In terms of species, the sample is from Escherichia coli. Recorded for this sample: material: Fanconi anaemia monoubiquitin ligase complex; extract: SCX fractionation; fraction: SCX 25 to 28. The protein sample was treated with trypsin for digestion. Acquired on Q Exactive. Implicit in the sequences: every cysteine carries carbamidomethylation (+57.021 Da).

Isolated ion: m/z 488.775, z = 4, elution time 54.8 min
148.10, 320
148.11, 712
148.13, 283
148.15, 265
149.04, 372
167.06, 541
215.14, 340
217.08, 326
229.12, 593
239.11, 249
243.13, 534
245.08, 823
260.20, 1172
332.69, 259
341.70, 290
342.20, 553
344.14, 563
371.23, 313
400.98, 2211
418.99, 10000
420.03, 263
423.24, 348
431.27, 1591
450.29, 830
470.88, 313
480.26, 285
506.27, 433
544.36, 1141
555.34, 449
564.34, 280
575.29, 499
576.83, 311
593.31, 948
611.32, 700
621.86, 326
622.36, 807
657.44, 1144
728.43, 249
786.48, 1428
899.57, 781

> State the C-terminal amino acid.
K (lysine).

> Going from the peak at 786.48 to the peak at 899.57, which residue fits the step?
The match is leucine or isoleucine (L/I): gap 113.09, residue mass 113.08.

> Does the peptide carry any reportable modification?
Nope.

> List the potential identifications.
LAHTTSVDEVLELLAGRK 99%

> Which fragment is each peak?
y4 431.27
y5 544.36
y6 657.44
y7 786.48
y8 899.57
y8^2+ 450.29
y10^2+ 564.34
y11^2+ 621.86
b4 423.24
b6 611.32
y10-18^2+ 555.34
b5-18 506.27
b6-18 593.31
int EVL 342.20
int VDE 344.14

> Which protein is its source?
PTS system mannitol-specific EIICBA component (mtlA, P00550), residues 620 to 637.

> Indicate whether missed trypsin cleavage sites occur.
Missed sites: 1, after R17.

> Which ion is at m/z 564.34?
m/z 564.34 represents y10^2+, namely the last 10 residues (EVLELLAGRK), charge 2+.

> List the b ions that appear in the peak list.
b4 and b6.